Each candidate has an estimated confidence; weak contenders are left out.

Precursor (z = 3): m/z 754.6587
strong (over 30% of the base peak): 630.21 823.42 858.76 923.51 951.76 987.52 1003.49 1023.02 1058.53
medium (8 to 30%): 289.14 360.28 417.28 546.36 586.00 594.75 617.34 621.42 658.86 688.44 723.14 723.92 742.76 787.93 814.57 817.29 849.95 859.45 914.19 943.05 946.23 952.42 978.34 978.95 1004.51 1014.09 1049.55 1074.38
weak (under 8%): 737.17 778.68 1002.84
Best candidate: EREEGDDSAAGAAGEEAAEGAAAK
How sure: 0.99
PTMs: none
Backbone bonds with an ion: 12 of 23
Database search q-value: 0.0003
Organism: Oryza sativa
Precursor neutral mass: 2260.954 Da
Labelled peaks: y3 = 289.14 | y4 = 360.28 | y5 = 417.28 | y6 = 546.36 | y7 = 617.34 | y8 = 688.44 | y9 = 817.29 | y10 = 946.23 | y11 = 1003.49 | y12 = 1074.38 | b12++ = 594.75 | b13++ = 630.21 | b14++ = 658.86 | b15++ = 723.14 | b16++ = 787.93 | b17++ = 823.42 | b18++ = 858.76 | b19++ = 923.51 | b20++ = 951.76 | b21++ = 987.52 | b22++ = 1023.02 | b23++ = 1058.53 | b12-H2O++ = 586.00 | b13-H2O++ = 621.42 | b16-H2O++ = 778.68 | b17-H2O++ = 814.57 | b18-H2O++ = 849.95 | b20-H2O++ = 943.05 | b22-H2O++ = 1014.09 | b23-H2O++ = 1049.55 | y11 M+1 = 1004.51

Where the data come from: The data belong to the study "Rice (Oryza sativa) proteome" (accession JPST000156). The sample derives from Oryza sativa. Conditions of this sample: material: undifferentiated cultured cells; extract: tryptic digest; fraction: IEF fraction 1. Enzyme used for proteolysis: trypsin. Instrument of acquisition: LTQ Orbitrap. Fragment tolerance: 0.5 m/z.